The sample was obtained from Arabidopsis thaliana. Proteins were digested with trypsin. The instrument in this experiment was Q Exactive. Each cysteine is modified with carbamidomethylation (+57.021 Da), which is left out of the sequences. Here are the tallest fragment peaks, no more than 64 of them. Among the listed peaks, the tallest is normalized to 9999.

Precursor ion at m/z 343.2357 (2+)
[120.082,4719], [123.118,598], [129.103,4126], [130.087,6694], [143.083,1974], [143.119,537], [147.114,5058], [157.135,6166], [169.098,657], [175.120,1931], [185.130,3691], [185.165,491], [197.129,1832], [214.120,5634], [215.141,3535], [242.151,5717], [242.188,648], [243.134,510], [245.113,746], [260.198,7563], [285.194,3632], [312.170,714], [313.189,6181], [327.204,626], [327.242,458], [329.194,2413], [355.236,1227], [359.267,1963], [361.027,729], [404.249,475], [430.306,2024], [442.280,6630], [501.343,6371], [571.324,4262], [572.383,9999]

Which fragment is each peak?
147.114,y1 +K
260.198,y2 +I
359.267,y3 +V
430.306,y4 +A
501.343,y5 +A
572.383,y6 +A
185.130,b2 +IA
327.204,b4 +AA
129.103,y1-H2O
130.087,y1-NH3
242.188,y2-H2O
157.135,a2
143.083,int. AA
214.120,int. AAA
242.151,int. AAV
313.189,int. AAAV
355.236,int. AAVI

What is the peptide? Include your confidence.
IAAAVIK
Certainty: 0.99